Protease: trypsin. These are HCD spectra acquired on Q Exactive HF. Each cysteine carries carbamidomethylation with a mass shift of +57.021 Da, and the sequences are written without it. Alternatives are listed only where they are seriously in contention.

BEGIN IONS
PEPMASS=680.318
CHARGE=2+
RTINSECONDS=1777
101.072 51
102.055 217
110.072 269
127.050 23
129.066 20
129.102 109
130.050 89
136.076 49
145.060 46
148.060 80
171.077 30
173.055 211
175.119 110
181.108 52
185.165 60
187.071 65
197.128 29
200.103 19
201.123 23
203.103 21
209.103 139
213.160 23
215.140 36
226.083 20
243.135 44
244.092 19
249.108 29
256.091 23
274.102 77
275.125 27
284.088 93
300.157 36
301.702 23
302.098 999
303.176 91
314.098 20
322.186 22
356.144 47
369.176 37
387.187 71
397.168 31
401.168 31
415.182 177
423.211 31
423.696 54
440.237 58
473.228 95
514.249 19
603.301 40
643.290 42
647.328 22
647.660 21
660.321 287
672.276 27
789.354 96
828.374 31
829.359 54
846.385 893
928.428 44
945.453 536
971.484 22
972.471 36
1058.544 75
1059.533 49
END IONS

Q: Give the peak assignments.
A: y1+ +R = 175.12; y2+ +Q = 303.18; y3+ +H = 440.24; y4+ +Y = 603.30; y5+ +G = 660.32; y7+ +GE = 846.39; y7++ = 423.70; y8+ +V = 945.45; y8++ = 473.23; y9+ +I = 1058.54; b2+ +DG = 173.06; b3+ +E = 302.10; b4+ +I = 415.18; b5+ +V = 514.25; y3-NH3+ = 423.21; y5-NH3+ = 643.29; y7-H2O+ = 828.37; y7-NH3+ = 829.36; y8-NH3+ = 928.43; b3-H2O+ = 284.09; b4-H2O+ = 397.17; a2+ = 145.06; a3+ = 274.10; a4+ = 387.19; internal IV-CO = 185.17; internal GE = 187.07; internal IV = 213.16; internal EI-CO = 215.14; internal GEG-H2O = 226.08; internal EI = 243.14; internal GEG = 244.09; internal GEI = 300.16; Q immonium = 101.07; E immonium = 102.06; H immonium = 110.07; Y immonium = 136.08

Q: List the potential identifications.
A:
  DGEIVGEGYHQR 99%